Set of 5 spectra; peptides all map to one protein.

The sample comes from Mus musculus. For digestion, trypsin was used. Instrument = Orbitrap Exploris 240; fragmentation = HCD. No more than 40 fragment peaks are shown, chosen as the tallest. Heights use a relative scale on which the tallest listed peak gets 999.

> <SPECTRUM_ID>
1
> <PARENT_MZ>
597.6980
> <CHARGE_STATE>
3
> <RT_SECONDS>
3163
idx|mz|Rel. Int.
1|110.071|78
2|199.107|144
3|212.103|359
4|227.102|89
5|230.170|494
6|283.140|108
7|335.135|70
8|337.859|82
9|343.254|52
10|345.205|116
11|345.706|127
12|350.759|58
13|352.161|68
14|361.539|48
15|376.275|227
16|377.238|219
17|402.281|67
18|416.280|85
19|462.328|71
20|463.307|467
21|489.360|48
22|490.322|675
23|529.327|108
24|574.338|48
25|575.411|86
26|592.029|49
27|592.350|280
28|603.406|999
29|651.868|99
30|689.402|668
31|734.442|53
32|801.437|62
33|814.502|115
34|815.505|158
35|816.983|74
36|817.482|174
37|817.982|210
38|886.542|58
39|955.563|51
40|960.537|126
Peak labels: 376.275: y1 | 489.360: y2 | 603.406: y3 | 734.442: y4 | 960.537: y6 | 343.254: b1 | 350.759: b2^2 | 416.280: b3^2 | 529.327: b5^2 | 651.868: b7^2 | 592.029: parent-NH3^3 | 230.170: intact tag
Candidate: (+229.16)-LK(+229.16)MPEMNIK(+229.16)
Confidence in the match: very high

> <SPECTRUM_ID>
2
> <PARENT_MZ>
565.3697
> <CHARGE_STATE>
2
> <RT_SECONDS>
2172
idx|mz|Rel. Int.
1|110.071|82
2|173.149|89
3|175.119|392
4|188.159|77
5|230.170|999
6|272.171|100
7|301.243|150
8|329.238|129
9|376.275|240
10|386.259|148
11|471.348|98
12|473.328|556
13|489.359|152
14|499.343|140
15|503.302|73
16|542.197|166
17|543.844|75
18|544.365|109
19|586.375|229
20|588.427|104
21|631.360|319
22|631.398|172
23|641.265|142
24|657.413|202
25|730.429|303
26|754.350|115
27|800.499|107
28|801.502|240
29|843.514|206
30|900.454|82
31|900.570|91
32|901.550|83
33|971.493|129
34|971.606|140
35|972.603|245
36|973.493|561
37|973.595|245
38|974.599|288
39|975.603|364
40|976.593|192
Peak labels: 376.275: y1 | 473.328: y2 | 544.365: y3 | 631.398: y4 | 801.502: y6 | 329.238: b1 | 386.259: b2 | 499.343: b3 | 586.375: b4 | 657.413: b5 | 301.243: a1 | 471.348: a3 | 230.170: intact tag
Candidate: (+229.16)-VGISAPK(+229.16)
Confidence in the match: very high
Likely co-fragmented peptide: (+229.16)-TTAQVLIR (2+), giving 175.119: y1 | 503.302: b3 | 631.360: b4 | 730.429: b5 | 800.499: y7 | 843.514: b6

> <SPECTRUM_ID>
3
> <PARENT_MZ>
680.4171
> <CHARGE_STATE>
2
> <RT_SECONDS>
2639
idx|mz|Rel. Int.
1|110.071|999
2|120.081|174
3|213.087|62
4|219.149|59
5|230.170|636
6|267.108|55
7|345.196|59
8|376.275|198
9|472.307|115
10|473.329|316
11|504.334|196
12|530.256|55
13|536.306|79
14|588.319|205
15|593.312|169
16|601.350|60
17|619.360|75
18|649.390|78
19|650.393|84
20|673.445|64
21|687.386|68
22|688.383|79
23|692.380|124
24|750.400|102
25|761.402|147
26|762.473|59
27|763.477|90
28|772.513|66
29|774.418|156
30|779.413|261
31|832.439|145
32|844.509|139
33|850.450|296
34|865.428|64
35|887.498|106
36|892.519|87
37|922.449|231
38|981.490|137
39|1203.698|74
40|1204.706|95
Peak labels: 376.275: y1 | 473.329: y2 | 673.445: y4 | 772.513: y5 | 588.319: b4 | 687.386: b5 | 774.418: b6 | 887.498: b7 | 230.170: intact tag
Candidate: (+229.16)-SGVDVSLPK(+229.16)
Confidence in the match: very high
Likely co-fragmented peptide: (+229.16)-DFTVSAMHGDMDQK(+229.16) (3+), giving 504.334: y2 | 593.312: b3 | 619.360: y3 | 692.380: b4 | 750.400: y4 | 779.413: b5 | 850.450: b6 | 865.428: y5 | 922.449: y6 | 981.490: b7

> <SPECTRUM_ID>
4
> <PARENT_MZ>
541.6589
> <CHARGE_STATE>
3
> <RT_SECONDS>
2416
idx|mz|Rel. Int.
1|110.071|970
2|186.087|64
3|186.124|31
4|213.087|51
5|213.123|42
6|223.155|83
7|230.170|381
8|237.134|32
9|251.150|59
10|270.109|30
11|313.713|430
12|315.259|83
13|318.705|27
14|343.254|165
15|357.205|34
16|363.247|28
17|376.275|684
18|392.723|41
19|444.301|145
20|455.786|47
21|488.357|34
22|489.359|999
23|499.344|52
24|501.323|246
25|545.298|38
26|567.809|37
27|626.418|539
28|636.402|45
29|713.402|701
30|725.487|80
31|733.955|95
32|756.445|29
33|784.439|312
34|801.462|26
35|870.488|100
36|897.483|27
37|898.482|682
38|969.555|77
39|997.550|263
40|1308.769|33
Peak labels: 376.275: y1 | 489.359: y2 | 626.418: y3 | 313.713: y3^2 | 725.487: y4 | 363.247: y4^2 | 455.786: y6^2 | 343.254: b1 | 444.301: b2 | 501.323: b3 | 713.402: b5 | 784.439: b6 | 898.482: b7 | 997.550: b8 | 567.809: b9^2 | 315.259: a1 | 756.445: a6 | 870.488: a7 | 969.555: a8 | 186.087: AN internal | 213.087: PD internal | 223.155: HL-CO internal | 237.134: VH internal | 251.150: HL internal | 270.109: GPD internal | 110.071: immonium H | 230.170: intact tag
Candidate: (+229.16)-ITGPDANVHLK(+229.16)
Confidence in the match: very high

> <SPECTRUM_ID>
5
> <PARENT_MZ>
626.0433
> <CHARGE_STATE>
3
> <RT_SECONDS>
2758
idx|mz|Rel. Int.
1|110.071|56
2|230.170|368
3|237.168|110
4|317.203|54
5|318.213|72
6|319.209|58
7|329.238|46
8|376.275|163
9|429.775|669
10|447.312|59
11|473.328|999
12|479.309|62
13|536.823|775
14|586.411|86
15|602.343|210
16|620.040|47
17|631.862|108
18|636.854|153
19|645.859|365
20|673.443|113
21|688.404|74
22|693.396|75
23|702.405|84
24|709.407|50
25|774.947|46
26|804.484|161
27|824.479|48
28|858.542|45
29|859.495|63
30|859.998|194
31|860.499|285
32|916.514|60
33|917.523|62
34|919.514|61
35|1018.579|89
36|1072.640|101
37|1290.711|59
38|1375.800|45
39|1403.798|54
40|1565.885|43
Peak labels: 376.275: y1 | 473.328: y2 | 237.168: y2^2 | 586.411: y3 | 673.443: y4 | 804.484: y5 | 919.514: y6 | 1018.579: y7 | 329.238: b1 | 858.542: b4 | 429.775: b4^2 | 479.309: b5^2 | 1072.640: b6 | 536.823: b6^2 | 602.343: b7^2 | 1290.711: b8 | 645.859: b8^2 | 1403.798: b9 | 702.405: b9^2 | 636.854: b8-H2O^2 | 693.396: b9-H2O^2 | 1375.800: a9 | 620.040: parent-H2O^3 | 230.170: intact tag
Candidate: (+229.16)-VK(+229.16)GDVDMSLPK(+229.16)
Confidence in the match: very high

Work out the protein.
AHNAK nucleoprotein (Ahnak, E9Q616).